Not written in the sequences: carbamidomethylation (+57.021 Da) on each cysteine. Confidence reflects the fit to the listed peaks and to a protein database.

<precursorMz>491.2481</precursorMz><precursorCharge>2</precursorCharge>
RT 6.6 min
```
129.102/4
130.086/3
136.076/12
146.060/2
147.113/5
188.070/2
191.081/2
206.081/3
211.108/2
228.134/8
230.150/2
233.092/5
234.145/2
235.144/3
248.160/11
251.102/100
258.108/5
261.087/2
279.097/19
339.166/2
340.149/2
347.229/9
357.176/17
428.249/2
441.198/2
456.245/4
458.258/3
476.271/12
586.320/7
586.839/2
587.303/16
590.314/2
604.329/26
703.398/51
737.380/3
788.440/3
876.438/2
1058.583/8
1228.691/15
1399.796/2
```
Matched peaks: 147.113 is y1; 248.160 is y2; 347.229 is y3; 476.271 is y4; 604.329 is y5; 703.398 is y6; 279.097 is b2; 129.102 is y1-H2O; 130.086 is y1-NH3; 230.150 is y2-H2O; 458.258 is y4-H2O; 586.320 is y5-H2O; 587.303 is y5-NH3; 261.087 is b2-H2O; 251.102 is a2; 228.134 is internal VQ; 258.108 is internal QE; 339.166 is internal VQE-H2O; 357.176 is internal VQE; 456.245 is internal VQEV; 136.076 is imm Y
Ranked matches:
- DYVQEVTK - 99%
Modifications: none
Elemental formula: C43H68N10O16
Theoretical neutral mass: 980.4815 Da
Precursor mass error: +0.2 ppm
Bond coverage: 6 of 7
Neutral mass: 980.482 Da
Stretches of unproven order: D1-Y2

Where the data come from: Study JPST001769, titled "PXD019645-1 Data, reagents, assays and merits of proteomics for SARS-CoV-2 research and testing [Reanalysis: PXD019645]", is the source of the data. Digestion enzyme: trypsin. Instrument for these spectra: Orbitrap Fusion Lumos.